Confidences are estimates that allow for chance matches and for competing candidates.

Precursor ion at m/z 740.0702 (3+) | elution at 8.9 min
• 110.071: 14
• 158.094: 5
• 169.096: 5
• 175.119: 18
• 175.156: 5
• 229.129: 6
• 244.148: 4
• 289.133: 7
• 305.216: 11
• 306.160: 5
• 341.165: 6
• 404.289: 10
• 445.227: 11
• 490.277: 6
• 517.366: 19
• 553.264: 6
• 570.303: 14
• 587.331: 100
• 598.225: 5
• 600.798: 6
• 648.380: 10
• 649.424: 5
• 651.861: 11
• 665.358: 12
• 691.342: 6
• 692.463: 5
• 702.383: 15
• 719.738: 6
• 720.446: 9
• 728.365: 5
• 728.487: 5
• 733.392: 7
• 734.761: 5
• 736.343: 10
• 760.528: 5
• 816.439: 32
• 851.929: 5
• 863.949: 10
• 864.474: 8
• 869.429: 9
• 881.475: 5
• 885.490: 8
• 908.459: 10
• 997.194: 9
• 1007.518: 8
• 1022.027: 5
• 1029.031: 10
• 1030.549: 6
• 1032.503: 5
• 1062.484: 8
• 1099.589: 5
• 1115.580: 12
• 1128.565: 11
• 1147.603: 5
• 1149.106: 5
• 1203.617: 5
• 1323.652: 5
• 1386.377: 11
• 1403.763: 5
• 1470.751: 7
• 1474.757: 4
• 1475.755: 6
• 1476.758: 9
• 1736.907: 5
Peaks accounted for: y1 +R (175.119), y2 +M (306.160), y4 +AL (490.277), y5 +P (587.331), y10 (1128.565), b2 +(+304.21)-VL (517.366), b9++ (651.861), b10 +T (1403.763), b10++ (702.383), b12++ +LD (816.439), y1-NH3 (158.094), y2-NH3 (289.133), y5-NH3 (570.303), y12-NH3++ (691.342), int(PA) (169.096), whole tag (305.216)
Possible sequences:
* (+304.21)-VLMATNRPDTLDPALMR | confident
Elemental formula: C89[13C]7H165N25[15N]2O28S2 | Error: -2.1 ppm | From protein: 26S proteasome regulatory subunit 7 (PSMC2, P35998) | Taxon: Homo sapiens

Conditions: Material from Homo sapiens was analysed. Sample conditions: run type: fraction series; material: spinal cord tissue; extract: high-pH reversed-phase peptide fraction; fraction: 05. Digestion enzyme: trypsin. The mass spectrometer used was Orbitrap Astral, with HCD as the fragmentation method.